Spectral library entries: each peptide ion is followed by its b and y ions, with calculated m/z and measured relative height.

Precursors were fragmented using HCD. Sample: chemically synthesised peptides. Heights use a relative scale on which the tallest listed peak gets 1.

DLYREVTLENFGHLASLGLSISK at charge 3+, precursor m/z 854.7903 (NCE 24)
[234.145,0.33] = y2
[787.884,0.67] = b13++
[844.426,1.00] = b14++
[875.520,0.67] = y9
[879.944,0.33] = b15++

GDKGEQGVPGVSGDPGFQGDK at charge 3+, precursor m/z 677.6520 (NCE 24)
[319.161,0.03] = y3
[374.685,0.15] = y7++
[386.185,0.03] = b8++
[432.198,0.02] = y8++
[434.712,0.02] = b9++
[447.220,0.02] = y4
[463.222,0.03] = b10++
[487.215,0.02] = b5
[504.225,0.03] = y10++
[512.757,0.07] = b11++
[553.759,0.01] = y11++
[556.273,0.03] = b12++
[615.273,0.04] = b6
[630.796,1.00] = y13++
[642.297,0.03] = b14++
[651.310,0.02] = y6
[672.295,0.07] = b7
[748.362,0.36] = y7
[771.363,0.52] = b8
[863.389,0.04] = y8
[920.411,0.11] = y9
[925.437,0.06] = b10
[1007.443,0.21] = y10
[1024.506,0.06] = b11
[1106.511,0.02] = y11
[1163.533,0.03] = y12
[1260.585,0.09] = y13
[1283.586,0.02] = b14

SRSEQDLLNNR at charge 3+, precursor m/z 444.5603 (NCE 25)
[175.119,0.07] = y1
[202.106,0.01] = y3++
[230.611,0.03] = b4++
[244.140,0.06] = b2
[258.648,0.06] = y4++
[289.162,0.07] = y2
[294.640,0.10] = b5++
[315.190,0.05] = y5++
[331.172,0.38] = b3
[352.154,0.14] = b6++
[372.704,0.03] = y6++
[403.205,0.66] = y3
[408.696,0.06] = b7++
[436.733,0.03] = y7++
[460.215,0.50] = b4
[501.254,0.05] = y8++
[516.289,1.00] = y4
[588.274,0.20] = b5
[629.373,0.35] = y5
[703.301,0.79] = b6
[744.400,0.39] = y6
[816.385,0.28] = b7
[872.458,0.02] = y7
[929.469,0.01] = b8

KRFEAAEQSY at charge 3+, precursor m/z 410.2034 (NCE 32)
[182.081,1.00] = y1
[269.113,0.24] = y2
[281.161,0.03] = b4++
[285.203,0.03] = b2
[316.679,0.13] = b5++
[352.198,0.20] = b6++
[416.719,0.25] = b7++
[480.749,0.06] = b8++
[524.265,0.04] = b9++
[561.314,0.20] = b4
[632.352,0.31] = b5
[703.389,0.45] = b6
[832.431,0.39] = b7
[960.490,0.03] = b8

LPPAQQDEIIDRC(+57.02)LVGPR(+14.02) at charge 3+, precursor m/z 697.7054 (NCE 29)
[211.144,0.10] = b2
[436.250,0.02] = y7++
[606.848,0.02] = y10++
[671.369,0.04] = y11++
[728.882,0.02] = y12++
[792.912,0.03] = y13++
[856.941,0.04] = y14++
[871.493,0.01] = y7
[892.460,0.07] = y15++
[940.986,1.00] = y16++
[989.512,0.03] = y17++